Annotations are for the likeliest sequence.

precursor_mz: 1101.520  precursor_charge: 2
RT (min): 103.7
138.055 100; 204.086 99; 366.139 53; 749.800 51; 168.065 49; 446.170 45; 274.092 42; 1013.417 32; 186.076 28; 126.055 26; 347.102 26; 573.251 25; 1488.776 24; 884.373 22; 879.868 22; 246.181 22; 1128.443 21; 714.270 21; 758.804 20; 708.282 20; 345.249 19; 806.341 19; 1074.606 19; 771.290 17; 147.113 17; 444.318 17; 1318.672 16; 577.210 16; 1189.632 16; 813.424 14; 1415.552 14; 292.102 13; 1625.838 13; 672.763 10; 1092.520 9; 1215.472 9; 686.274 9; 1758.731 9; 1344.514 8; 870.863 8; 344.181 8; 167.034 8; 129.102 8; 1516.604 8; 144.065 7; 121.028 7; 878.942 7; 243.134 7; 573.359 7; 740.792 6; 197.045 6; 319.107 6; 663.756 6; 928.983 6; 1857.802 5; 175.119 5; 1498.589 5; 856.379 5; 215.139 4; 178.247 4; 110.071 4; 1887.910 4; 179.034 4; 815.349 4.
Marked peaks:
b13-H2O++ 749.800
b3 446.170
b8 1013.417
b2 347.102
y14 1488.776
b7 884.373
b15++ 879.868
y2 246.181
b9 1128.443
b5 714.270
b13++ 758.804
b12++ 708.282
y3 345.249
b14-H2O++ 806.341
y10 1074.606
b6 771.290
y1 147.113
y4 444.318
y12 1318.672
b4 577.210
y11 1189.632
y15++ 813.424
b12 1415.552
y15 1625.838
b11++ 672.763
precursor-H2O++ 1092.520
b10 1215.472
a5 686.274
b15 1758.731
b11 1344.514
b15-H2O++ 870.863
TLE internal 344.181
y1-H2O 129.102
b13 1516.604
y16++ 878.942
IE internal 243.134
y5 573.359
a2 319.107
b11-H2O++ 663.756
b16 1857.802
b13-H2O 1498.589
a7 856.379
TL internal 215.139
H immonium 110.071
b14++ 815.349
Best hit: C(cam)E(cam)VMHGIEDSEATLEVVVK [60%]; (cam)-C(cam)EVMHGIEDSEATLEVVVK [10%]
Precursor neutral mass: 2201.025 Da

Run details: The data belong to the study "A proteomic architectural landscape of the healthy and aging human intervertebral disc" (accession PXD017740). Derived from Homo sapiens. Experimental condition: material: intervertebral disc; extract: 4M guanidine hydrochloride extract, tryptic peptides; fraction: high pH reversed-phase fraction 2. Protein cleavage by trypsin. MS/MS on Orbitrap Fusion Lumos, fragmentation by HCD.